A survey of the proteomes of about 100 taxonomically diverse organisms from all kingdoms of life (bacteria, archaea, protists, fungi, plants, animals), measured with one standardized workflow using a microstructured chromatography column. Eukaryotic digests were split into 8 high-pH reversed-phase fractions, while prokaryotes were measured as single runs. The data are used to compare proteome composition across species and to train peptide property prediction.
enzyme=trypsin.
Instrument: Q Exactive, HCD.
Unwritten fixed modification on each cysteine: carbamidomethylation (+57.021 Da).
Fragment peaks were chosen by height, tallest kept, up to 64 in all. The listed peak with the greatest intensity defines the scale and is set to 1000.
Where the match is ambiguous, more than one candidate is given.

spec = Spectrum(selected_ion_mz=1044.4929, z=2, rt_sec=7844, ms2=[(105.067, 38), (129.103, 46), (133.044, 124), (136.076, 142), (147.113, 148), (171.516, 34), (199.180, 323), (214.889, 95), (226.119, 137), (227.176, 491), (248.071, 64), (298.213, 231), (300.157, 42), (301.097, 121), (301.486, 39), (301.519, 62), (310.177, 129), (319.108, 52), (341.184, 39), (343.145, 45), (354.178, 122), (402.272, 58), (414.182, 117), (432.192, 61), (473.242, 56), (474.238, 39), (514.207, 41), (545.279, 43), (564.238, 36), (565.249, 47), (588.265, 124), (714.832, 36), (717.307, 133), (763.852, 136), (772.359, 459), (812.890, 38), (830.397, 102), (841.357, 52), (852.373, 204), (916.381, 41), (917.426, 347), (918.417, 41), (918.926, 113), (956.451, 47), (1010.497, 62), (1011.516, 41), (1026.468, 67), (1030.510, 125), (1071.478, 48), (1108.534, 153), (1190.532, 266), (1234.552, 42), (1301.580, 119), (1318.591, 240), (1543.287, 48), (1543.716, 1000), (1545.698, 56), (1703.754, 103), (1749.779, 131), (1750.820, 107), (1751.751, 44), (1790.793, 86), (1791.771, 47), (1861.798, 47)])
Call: ILASCPQQCLSLEDYYK, 99%
Modified residues: only the fixed ones
Monoisotopic mass: 2086.9704 Da
Mass error: +0.4 ppm
Share of listed intensity explained: 76%
Species: Gallus gallus
Neutral mass: 2086.971 Da
Order not fixed by the main ion series: P6-Q7
Assignments: 147.11 -> y1 +K, 310.18 -> y2 +Y, 473.24 -> y3 +Y, 588.27 -> y4 +D, 717.31 -> y5 +E, 830.40 -> y6 +L, 917.43 -> y7 +S, 1030.51 -> y8 +L, 1190.53 -> y9 +C, 1318.59 -> y10 +Q, 1543.72 -> y12 +PQ, 772.36 -> y12++, 1703.75 -> y13 +C, 852.37 -> y13++, 1790.79 -> y14 +S, 1861.80 -> y15 +A, 227.18 -> b2 +IL, 298.21 -> b3 +A, 545.28 -> b5 +SC, 129.10 -> y1-H2O, 1301.58 -> y10-NH3, 714.83 -> y11-H2O++, 763.85 -> y12-NH3++, 199.18 -> a2, 226.12 -> int. PQ, 248.07 -> int. SC, 301.10 -> int. ASC-H2O, 319.11 -> int. ASC, 354.18 -> int. PQQ, 432.19 -> int. LASC, 474.24 -> int. CLSL, 514.21 -> int. CPQQ, 133.04 -> C(cam) immonium, 136.08 -> Y immonium